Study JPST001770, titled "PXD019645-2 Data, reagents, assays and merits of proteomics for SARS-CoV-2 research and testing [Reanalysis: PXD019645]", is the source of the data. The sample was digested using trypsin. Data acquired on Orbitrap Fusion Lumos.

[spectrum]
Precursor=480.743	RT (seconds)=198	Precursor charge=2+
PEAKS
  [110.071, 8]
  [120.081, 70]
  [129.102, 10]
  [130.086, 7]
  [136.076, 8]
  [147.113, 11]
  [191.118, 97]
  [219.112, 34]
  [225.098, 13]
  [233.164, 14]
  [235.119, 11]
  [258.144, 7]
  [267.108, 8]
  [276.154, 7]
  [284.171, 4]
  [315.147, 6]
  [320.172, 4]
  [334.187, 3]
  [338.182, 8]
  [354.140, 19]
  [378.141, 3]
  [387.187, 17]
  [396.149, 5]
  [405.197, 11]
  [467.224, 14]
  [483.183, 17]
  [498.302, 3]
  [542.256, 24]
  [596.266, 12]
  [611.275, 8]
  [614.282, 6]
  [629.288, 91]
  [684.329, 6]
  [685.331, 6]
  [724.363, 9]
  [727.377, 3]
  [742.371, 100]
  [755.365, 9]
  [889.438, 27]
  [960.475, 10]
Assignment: AFISHEEK, 99%
Modified residues: none; Chemical formula: C43H65N11O14; Bonds covered: 7 of 7; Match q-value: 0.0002; Neutral mass: 959.471 Da; Order taken from the database: none
Labelled peaks: 110.071 is imm(H), 120.081 is imm(F), 129.102 is y1-H2O, 130.086 is y1-NH3, 147.113 is y1, 191.118 is a2, 219.112 is b2, 225.098 is SH internal, 258.144 is y2-H2O, 267.108 is HE internal, 276.154 is y2, 315.147 is y5^2+, 320.172 is ISH-H2O internal, 338.182 is ISH internal, 354.140 is SHE internal, 378.141 is HEE-H2O internal, 387.187 is y3-H2O, 396.149 is HEE internal, 405.197 is y3, 467.224 is ISHE internal, 483.183 is SHEE internal, 542.256 is y4, 611.275 is y5-H2O, 629.288 is y5, 685.331 is b6, 724.363 is y6-H2O, 742.371 is y6, 889.438 is y7, 960.475 is p